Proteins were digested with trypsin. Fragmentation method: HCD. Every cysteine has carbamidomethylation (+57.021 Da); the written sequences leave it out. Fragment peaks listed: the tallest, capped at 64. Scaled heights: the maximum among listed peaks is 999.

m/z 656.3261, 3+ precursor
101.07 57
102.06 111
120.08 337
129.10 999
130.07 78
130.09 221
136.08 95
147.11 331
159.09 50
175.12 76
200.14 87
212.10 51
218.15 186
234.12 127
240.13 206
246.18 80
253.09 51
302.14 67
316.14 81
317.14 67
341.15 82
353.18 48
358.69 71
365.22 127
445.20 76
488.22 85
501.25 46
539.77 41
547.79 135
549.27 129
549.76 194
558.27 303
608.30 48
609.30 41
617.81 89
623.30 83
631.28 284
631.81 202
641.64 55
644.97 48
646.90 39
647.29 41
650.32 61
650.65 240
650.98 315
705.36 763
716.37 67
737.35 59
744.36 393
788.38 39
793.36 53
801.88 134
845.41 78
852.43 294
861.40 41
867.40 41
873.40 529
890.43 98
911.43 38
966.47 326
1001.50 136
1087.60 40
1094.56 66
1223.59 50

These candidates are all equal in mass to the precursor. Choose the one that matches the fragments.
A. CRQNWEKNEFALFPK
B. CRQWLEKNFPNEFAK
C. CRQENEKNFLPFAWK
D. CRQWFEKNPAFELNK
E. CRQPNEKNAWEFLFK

B
Ion matches (b and y): 3 for A, 22 for B, 3 for C, 5 for D and 4 for E.

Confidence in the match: confident
Peak identities: Imm-Q (101.07); Imm-E (102.06); Imm-F (120.08); y1-H2O (129.10); y1-NH3 (130.09); y1 (147.11); Imm-W (159.09); y2-H2O (200.14); int. PN (212.10); y2 (218.15); b4 2+ (316.14); b2 (317.14); int. PNE (341.15); y6 2+ (353.18); y3 (365.22); b3 (445.20); int. FPNE (488.22); b7 2+ (501.25); y9 2+ (547.79); b8-H2O 2+ (549.27); b8-NH3 2+ (549.76); b8 2+ (558.27); y5 (608.30); b9-NH3 2+ (623.30); b4 (631.28); b9 2+ (631.81); precursor-H2O 3+ (650.32); precursor-NH3 3+ (650.65); precursor-NH3 3+ isotope (650.98); y6 (705.36); a5 (716.37); b11 2+ (737.35); b5 (744.36); b12-NH3 2+ (793.36); b12 2+ (801.88); a6 (845.41); y7 (852.43); b6 (873.40); y8 (966.47); b7 (1001.50); y9 (1094.56)